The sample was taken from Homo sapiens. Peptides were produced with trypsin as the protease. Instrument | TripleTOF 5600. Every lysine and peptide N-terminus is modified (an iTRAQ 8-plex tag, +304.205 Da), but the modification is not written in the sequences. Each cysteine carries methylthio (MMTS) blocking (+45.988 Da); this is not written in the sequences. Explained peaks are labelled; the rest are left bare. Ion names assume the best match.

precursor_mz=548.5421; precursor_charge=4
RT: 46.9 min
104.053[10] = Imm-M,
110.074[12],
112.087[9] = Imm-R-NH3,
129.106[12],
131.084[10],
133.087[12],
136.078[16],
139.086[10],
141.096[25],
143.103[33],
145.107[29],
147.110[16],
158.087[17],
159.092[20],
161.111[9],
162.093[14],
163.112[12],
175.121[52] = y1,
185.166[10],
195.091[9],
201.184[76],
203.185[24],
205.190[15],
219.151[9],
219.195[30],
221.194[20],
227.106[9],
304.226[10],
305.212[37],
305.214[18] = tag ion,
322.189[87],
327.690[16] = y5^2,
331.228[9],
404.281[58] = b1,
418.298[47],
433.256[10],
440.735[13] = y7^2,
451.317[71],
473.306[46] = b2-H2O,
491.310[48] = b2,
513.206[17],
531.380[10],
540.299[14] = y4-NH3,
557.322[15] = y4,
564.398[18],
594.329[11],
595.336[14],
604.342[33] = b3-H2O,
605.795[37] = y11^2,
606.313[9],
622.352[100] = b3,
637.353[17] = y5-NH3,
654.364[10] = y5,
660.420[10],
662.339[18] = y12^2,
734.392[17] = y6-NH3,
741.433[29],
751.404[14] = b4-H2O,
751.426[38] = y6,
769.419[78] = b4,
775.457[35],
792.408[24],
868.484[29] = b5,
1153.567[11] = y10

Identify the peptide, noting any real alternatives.
VSMFVLGTGDEPPPERR
Conf.: very strong

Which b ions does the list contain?
b1, b2, b3, b4 and b5.

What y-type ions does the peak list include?
y1, y4, y5, y6, y7, y10, y11 and y12.

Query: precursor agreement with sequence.
Error -0.8 ppm vs. calculated m/z 548.5425.

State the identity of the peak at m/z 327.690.
The peak at m/z 327.690 is assigned to y5^2, which represents the last 5 residues (PPERR), charge 2+.